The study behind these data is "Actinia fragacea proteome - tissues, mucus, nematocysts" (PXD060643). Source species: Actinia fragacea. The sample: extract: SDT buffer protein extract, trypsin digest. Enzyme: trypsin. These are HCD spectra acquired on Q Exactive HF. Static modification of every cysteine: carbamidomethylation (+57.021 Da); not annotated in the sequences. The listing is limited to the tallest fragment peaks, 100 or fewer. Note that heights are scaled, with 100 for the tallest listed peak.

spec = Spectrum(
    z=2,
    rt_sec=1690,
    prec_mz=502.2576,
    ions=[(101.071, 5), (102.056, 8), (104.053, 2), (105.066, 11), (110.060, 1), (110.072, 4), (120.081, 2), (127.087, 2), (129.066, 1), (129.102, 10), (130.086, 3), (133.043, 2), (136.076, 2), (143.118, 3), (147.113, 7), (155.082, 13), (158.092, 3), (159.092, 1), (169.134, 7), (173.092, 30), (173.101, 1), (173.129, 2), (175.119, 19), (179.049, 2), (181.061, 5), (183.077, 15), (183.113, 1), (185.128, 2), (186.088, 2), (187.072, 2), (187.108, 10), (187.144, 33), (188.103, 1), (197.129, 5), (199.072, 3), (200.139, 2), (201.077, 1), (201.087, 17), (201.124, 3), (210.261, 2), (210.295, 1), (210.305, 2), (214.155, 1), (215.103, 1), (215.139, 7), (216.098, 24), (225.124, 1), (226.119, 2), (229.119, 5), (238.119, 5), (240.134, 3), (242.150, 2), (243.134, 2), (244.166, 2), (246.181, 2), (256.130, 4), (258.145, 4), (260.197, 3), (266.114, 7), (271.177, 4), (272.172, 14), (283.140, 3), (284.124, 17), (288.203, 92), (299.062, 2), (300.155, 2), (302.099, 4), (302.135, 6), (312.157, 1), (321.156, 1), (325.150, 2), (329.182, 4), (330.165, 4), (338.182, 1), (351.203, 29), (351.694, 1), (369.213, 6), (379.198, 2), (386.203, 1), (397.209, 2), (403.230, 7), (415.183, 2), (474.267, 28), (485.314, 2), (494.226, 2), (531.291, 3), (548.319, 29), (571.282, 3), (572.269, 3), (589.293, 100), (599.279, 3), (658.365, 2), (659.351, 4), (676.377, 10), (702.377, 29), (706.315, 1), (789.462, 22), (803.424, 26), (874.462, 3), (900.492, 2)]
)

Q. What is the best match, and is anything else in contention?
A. EATIDADLR (0.99)

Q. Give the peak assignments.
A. 589.293 (y5), 288.203 (y2), 187.144 (int. TI-CO), 173.092 (a2), 702.377 (y6), 474.267 (y4), 803.424 (y7), 175.119 (y1), 284.124 (b3-H2O), 201.087 (b2), 183.077 (b2-H2O), 102.056 (a1), 403.230 (y3), 215.139 (int. TI), 302.135 (b3), 197.129 (int. TI-H2O), 229.119 (int. ID), 302.099 (int. DAD), 330.165 (int. TID), 271.177 (y2-NH3), 158.092 (y1-NH3), 201.124 (int. ID-CO), 874.462 (y8), 571.282 (y5-H2O), 572.269 (y5-NH3), 397.209 (b4-H2O), 300.155 (int. IDA), 415.183 (int. IDAD), 187.072 (int. DA), 386.203 (y3-NH3), 312.157 (int. TID-H2O), 351.694 (y6 2+)

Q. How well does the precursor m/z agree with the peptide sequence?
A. Calculated m/z: 502.2564; error: +2.4 ppm.

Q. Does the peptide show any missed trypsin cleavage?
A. No, none.

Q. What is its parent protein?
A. Aminopeptidase (LOC116307796, A0A6P8J852, Actinia tenebrosa), residues 733 to 741.